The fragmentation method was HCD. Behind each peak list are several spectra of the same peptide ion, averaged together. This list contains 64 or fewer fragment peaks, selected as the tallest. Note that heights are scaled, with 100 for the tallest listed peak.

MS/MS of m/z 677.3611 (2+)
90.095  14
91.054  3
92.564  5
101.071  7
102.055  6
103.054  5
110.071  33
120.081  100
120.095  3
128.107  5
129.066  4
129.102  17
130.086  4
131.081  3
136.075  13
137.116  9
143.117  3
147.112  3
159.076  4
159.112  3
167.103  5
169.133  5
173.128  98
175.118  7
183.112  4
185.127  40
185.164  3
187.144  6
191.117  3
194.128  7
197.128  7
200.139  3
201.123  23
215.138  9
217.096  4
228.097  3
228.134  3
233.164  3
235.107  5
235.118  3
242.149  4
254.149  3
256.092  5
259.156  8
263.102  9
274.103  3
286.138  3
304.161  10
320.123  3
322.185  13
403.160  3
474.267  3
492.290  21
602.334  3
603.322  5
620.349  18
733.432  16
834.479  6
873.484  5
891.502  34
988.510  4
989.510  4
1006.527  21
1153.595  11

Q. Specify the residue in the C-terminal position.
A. Arginine, R.

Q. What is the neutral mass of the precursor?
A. The value is 1352.708 Da, the product of (m/z − 1.00728) and 2.

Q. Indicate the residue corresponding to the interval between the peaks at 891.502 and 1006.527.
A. Delta = 115.025; match: aspartate (D) (residue mass 115.027).

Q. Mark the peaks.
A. imm(F) 120.08 | a2 173.13 | y1 185.13 | y8 891.50 | imm(H) 110.07 | b2 201.12 | y4 492.29 | y9 1006.53 | y5 620.35 | y6 733.43 | y2 322.19 | y10 1153.60 | internal TL 215.14 | internal FD 263.10 | imm(Q) 101.07 | internal TL-H2O 197.13 | internal TL-CO 187.14 | y7 834.48 | internal FD-CO 235.11 | y5-NH3 603.32 | internal DGT-H2O 256.09 | y8-H2O 873.48 | y9-NH3 989.51 | b2-H2O 183.11 | y9-H2O 988.51 | internal GT 159.08 | internal LQ 242.15 | internal DGT 274.10 | internal FDG 320.12 | internal GT-CO 131.08

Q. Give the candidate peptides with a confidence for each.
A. SLFDGTLQGIHR(+10.01) [99%]